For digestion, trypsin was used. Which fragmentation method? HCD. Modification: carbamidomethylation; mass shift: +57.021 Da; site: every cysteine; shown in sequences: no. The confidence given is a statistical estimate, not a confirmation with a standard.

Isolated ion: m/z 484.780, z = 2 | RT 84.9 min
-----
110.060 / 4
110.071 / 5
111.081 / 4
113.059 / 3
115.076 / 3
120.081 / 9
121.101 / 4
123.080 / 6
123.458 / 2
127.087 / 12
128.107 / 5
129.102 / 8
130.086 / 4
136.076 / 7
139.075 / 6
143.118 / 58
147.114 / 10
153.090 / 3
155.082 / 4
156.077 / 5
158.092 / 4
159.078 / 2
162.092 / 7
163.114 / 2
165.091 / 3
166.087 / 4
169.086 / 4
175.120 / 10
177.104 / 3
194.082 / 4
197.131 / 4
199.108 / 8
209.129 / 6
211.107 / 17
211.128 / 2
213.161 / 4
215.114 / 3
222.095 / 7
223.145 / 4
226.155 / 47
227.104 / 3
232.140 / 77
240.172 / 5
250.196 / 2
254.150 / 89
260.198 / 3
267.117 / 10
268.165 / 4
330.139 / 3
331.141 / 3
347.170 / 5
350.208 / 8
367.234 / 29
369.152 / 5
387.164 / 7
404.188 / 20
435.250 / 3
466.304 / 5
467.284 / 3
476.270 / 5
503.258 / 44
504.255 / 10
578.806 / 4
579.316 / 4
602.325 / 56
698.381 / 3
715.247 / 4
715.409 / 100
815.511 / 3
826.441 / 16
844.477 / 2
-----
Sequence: [+26.0157]-VQLVVGDGR
Match confidence: fairly confident, 90%
Modifications: an acetaldehyde adduct on the N-terminus
Explained intensity: 64%
Cleavages seen: 7 of 8
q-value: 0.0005
Residues the ladder does not order: V1-Q2
Peak annotations:
y_1-NH3	158.092
y_1	175.120
y_4-NH3(2+)	194.082
int(LV)	213.161
y_2-NH3	215.114
a_2	226.155
y_2	232.140
b_2	254.150
y_3-NH3	330.139
y_3	347.170
b_3-NH3	350.208
b_3	367.234
y_4-NH3	387.164
y_4	404.188
b_4	466.304
prec-NH3(2+)	476.270
y_5	503.258
y_6	602.325
y_7-NH3	698.381
y_7	715.409
y_8-NH3	826.441